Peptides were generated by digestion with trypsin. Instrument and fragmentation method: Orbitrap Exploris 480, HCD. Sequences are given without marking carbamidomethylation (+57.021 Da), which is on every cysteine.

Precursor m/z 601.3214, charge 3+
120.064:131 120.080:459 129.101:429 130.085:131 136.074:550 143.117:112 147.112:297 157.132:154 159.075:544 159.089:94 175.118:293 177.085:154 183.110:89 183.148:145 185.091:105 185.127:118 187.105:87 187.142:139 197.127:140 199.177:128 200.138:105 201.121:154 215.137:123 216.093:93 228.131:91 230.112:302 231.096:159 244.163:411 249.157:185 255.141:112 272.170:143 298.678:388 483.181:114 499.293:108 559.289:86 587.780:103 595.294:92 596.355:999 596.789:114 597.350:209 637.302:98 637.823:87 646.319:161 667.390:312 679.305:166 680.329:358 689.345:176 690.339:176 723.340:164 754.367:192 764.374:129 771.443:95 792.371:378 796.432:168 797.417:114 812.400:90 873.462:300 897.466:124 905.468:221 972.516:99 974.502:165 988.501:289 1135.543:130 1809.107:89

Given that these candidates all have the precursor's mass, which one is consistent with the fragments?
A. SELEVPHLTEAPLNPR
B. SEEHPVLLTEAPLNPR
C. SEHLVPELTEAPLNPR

Best fit: B
Totals of matched b and y ions: 10 for A, 12 for B and 10 for C.

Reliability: 99%
Peak identities:
175.118: y1
272.170: y2
499.293: y4
596.355: y5
298.678: y5²⁺
667.390: y6
796.432: y7
897.466: y8
483.181: b4
679.305: b6
792.371: b7
905.468: b8
1135.543: b10
255.141: y2-NH3
988.501: b9-H2O
559.289: b10-H2O²⁺